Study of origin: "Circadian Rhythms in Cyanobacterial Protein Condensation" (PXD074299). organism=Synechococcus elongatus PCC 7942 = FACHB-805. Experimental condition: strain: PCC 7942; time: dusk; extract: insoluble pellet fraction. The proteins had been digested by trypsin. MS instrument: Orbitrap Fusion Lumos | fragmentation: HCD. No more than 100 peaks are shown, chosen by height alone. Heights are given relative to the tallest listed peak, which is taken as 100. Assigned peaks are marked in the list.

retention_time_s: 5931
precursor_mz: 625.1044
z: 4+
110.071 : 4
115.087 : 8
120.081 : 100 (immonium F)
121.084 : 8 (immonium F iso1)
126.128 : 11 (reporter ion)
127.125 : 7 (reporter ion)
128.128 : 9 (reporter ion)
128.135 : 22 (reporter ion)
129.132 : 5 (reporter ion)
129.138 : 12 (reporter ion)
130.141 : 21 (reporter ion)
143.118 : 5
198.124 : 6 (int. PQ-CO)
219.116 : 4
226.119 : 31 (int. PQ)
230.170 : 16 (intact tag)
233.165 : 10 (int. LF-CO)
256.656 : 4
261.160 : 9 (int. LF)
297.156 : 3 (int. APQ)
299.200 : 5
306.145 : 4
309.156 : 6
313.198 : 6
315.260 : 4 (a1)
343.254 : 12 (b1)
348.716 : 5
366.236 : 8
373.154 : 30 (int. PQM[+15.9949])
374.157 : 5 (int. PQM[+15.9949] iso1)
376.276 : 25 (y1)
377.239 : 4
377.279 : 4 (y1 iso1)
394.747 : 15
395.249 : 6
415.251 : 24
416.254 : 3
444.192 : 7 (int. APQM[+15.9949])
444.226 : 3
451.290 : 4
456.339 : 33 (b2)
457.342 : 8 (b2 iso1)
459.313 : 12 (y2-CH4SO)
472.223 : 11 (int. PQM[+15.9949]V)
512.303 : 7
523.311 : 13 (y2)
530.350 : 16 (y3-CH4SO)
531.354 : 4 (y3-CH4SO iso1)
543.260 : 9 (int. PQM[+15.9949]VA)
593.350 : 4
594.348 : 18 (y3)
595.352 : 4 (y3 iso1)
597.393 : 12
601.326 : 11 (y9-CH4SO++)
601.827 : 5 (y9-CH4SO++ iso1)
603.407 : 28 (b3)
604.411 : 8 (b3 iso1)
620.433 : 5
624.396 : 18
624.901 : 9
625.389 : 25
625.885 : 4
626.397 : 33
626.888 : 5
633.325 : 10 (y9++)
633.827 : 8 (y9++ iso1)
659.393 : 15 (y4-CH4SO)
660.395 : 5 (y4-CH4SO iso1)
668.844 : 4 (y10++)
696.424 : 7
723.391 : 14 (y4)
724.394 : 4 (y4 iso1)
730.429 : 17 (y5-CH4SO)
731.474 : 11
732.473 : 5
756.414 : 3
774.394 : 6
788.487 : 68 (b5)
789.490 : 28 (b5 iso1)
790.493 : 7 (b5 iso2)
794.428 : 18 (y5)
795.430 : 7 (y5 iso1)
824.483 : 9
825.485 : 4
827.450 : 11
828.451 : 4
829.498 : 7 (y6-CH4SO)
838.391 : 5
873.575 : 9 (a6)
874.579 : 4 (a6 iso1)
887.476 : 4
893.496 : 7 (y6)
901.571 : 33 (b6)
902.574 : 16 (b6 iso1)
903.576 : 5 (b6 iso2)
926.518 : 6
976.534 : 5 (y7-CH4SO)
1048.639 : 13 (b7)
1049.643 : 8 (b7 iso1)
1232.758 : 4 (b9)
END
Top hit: [+229.1629]-LLFQGLFLAPQM[+15.9949]VAEAM[+15.9949]K[+229.1629], probability 99%
Precursor error: -0.2 ppm
Cleavages seen: 14 of 17